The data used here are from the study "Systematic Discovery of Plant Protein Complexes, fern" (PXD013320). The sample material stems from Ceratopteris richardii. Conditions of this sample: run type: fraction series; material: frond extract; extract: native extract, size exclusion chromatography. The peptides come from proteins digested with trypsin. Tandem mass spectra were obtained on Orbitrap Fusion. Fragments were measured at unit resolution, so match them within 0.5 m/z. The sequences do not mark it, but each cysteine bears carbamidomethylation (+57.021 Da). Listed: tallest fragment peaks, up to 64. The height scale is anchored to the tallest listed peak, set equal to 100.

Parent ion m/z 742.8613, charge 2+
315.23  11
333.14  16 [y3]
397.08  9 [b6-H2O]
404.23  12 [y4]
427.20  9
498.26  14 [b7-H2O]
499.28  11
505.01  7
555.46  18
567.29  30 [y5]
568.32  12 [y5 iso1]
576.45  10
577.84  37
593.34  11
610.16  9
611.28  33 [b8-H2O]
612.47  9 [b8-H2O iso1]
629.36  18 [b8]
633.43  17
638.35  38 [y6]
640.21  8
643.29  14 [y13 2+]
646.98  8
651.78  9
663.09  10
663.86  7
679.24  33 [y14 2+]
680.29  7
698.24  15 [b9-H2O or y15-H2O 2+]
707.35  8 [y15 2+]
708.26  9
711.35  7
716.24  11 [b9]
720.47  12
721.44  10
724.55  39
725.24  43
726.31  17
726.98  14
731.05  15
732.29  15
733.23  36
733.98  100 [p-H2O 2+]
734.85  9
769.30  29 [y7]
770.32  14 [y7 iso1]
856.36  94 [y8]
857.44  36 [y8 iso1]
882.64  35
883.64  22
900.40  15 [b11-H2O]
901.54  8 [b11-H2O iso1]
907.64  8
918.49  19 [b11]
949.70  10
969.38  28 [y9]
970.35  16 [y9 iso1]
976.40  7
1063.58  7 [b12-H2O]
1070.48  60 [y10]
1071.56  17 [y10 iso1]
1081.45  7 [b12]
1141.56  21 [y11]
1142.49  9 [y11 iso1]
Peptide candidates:
- AGAGSATLSMAYASAR | 99%
Elemental formula: C61H101N19O22S
Error: -0.6 ppm
Bonds covered: 12 of 15
Organism: Ceratopteris richardii
Order not shown by the fragments: G4-S5, S14-R16